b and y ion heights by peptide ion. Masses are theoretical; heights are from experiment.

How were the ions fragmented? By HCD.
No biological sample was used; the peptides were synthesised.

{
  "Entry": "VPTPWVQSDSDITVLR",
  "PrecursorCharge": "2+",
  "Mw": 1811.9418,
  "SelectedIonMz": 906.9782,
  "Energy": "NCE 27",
  "peaks": [[175.1190, 120, "y1"], [197.1284, 140, "b2"], [298.1761, 100, "b3"], [581.3082, 70, "b5"], [601.4032, 100, "y5"], [680.3766, 80, "b6"], [758.3937, 1000, "y13(2+)"], [803.4622, 90, "y7"], [808.4352, 60, "b7"], [808.9175, 150, "y14(2+)"], [857.4440, 200, "y15(2+)"], [1005.5211, 150, "y9"], [1133.5797, 380, "y10"], [1212.5531, 50, "b11"], [1232.6481, 210, "y11"], [1418.7274, 110, "y12"], [1515.7802, 280, "y13"], [1616.8279, 120, "y14"]]
}

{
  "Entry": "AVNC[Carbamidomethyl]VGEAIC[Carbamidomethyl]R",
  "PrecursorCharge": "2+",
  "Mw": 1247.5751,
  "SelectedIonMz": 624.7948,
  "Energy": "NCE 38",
  "peaks": [[171.1128, 170, "b2"], [175.1190, 130, "y1"], [285.1557, 130, "b3"], [335.1496, 90, "y2"], [445.1864, 50, "b4"], [448.2337, 80, "y3"], [519.2708, 270, "y4"], [648.3134, 110, "y5"], [705.3348, 1000, "y6"], [804.4033, 430, "y7"], [964.4339, 190, "y8"], [1078.4768, 220, "y9"]]
}

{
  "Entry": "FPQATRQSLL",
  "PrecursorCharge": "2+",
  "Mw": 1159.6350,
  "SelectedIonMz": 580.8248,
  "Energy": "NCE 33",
  "peaks": [[132.1019, 110, "y1"], [245.1284, 140, "b2"], [245.1860, 70, "y2"], [373.1870, 80, "b3"], [415.2194, 30, "b7(2+)"], [444.2242, 40, "b4"], [458.7354, 140, "b8(2+)"], [507.2906, 1000, "y9(2+)"], [515.2775, 50, "b9(2+)"], [616.3777, 80, "y5"], [701.3729, 20, "b6"], [717.4254, 300, "y6"], [788.4625, 940, "y7"], [829.4315, 20, "b7"], [916.5211, 980, "y8"], [1013.5738, 260, "y9"], [1029.5476, 60, "b9"]]
}

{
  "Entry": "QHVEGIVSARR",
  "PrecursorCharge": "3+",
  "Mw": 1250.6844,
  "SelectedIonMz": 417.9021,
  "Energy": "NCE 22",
  "peaks": [[175.1190, 40, "y1"], [245.1482, 20, "y4(2+)"], [266.1248, 50, "b2"], [294.6824, 40, "y5(2+)"], [365.1932, 20, "b3"], [379.7352, 220, "y7(2+)"], [444.2565, 440, "y8(2+)"], [489.2892, 40, "y4"], [493.7907, 1000, "y9(2+)"], [539.2936, 20, "b10(2+)"], [562.3202, 70, "y10(2+)"], [664.3413, 20, "b6"]]
}

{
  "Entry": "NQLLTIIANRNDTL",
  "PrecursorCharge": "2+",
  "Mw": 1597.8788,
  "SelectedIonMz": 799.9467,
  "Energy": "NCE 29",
  "peaks": [[132.1019, 20, "y1"], [233.1496, 30, "y2"], [243.1088, 1000, "b2"], [356.1928, 940, "b3"], [469.2769, 150, "b4"], [570.3246, 100, "b5"], [618.3206, 60, "y5"], [683.4086, 40, "b6"], [732.3635, 200, "y6"], [734.3994, 40, "b13(2+)"], [742.9252, 20, "y13(2+)"], [796.4927, 30, "b7"], [803.4006, 490, "y7"], [867.5298, 20, "b8"], [916.4847, 670, "y8"], [1029.5687, 360, "y9"], [1130.6165, 900, "y10"], [1137.6738, 20, "b10"], [1243.7004, 540, "y11"], [1356.7845, 280, "y12"], [1366.7438, 30, "b12"]]
}

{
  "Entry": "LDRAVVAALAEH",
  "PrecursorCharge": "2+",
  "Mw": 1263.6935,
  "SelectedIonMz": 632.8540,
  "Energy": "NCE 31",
  "peaks": [[156.0768, 1000, "y1"], [229.1183, 40, "b2"], [285.1194, 200, "y2"], [356.1565, 180, "y3"], [363.2189, 20, "b7(2+)"], [385.2194, 40, "b3"], [398.7374, 70, "b8(2+)"], [455.2794, 70, "b9(2+)"], [469.2405, 120, "y4"], [490.7980, 20, "b10(2+)"], [518.7985, 140, "y10(2+)"], [540.2776, 40, "y5"], [555.3250, 30, "b5"], [611.3148, 50, "y6"], [654.3933, 50, "b6"], [710.3832, 20, "y7"], [725.4304, 70, "b7"], [796.4676, 220, "b8"], [809.4516, 10, "y8"], [880.4887, 20, "y9"], [909.5516, 220, "b9"], [980.5887, 280, "b10"], [1109.6313, 620, "b11"]]
}